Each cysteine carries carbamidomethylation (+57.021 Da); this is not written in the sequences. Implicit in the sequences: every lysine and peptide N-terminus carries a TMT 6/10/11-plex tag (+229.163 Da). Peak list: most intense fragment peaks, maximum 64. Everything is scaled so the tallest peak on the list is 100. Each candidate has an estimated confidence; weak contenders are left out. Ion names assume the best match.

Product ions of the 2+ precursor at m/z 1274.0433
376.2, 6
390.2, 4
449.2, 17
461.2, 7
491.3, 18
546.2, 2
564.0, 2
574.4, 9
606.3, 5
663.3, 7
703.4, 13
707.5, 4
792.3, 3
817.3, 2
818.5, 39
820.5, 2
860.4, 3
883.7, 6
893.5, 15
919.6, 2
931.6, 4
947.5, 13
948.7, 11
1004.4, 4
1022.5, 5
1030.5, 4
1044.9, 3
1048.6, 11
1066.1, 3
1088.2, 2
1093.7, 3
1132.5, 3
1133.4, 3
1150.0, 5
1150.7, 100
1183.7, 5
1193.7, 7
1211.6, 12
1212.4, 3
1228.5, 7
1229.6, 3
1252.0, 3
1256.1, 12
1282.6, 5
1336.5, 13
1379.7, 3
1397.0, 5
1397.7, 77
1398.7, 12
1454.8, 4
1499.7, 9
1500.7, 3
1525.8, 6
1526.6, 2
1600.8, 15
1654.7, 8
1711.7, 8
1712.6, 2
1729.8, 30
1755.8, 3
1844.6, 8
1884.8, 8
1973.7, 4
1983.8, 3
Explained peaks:
449.2,y3 +CNR
663.3,y5 +VD
792.3,y6 +E
893.5,y7 +T
1022.5,y8 +E
1093.7,y9 +A
1150.7,y10 +G
1336.5,y12 +AD
1499.7,y13 +Y
1600.8,y14 +T
1729.8,y15 +E
1844.6,y16 +D
1973.7,y17 +E
390.2,b1 +C
461.2,b2 +A
574.4,b3 +L
703.4,b4 +E
818.5,b5 +D
947.5,b6 +E
1048.6,b7 +T
1211.6,b8 +Y
1282.6,b9 +A
1397.7,b10 +D
1454.8,b11 +G
1525.8,b12 +A
1654.7,b13 +E
1755.8,b14 +T
1884.8,b15 +E
1983.8,b16 +V
1004.4,y8-H2O
1132.5,y10-H2O
1133.4,y10-NH3
1711.7,y15-H2O
1030.5,b7-H2O
1193.7,b8-H2O
1379.7,b10-H2O
919.6,a6
1183.7,a8
1212.4,b8 iso1
1398.7,b10 iso1
1500.7,y13 iso1
1526.6,b12 iso1
Matches:
  CALEDETYADGAETEVDCNR [almost certain, 99%]
Calculated mass: 2546.0740 Da; Error: -0.8 ppm; Explained intensity: 82%; Bonds covered: 17 of 19; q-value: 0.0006; Protein match: Follistatin-related protein 1 (FSTL1, Q12841); Measured neutral mass: 2546.072 Da

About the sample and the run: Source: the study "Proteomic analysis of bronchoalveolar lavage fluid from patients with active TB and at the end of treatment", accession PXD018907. The specimen is from Homo sapiens. Exploratory study of the host proteome in bronchoalveolar lavage fluid supernatant from tuberculosis patients, comparing active pretreatment TB cases with clinically cured patients at the end of standard 6-month therapy (one of whom later relapsed). All ten patient samples were multiplexed in a single TMT 10-plex set and fractionated into 10 fractions before LC-MS. The sample: material: bronchoalveolar lavage fluid supernatant; mixed groups: active TB pretreatment and end of treatment in one TMT set; extract: albumin and IgG depleted, C18 StageTip fractionated peptides; fraction: fraction 1. The enzyme used for digestion was trypsin. Instrument: Orbitrap Fusion Lumos; fragmentation: CID. MS2 resolution: low (0.5 m/z tolerance).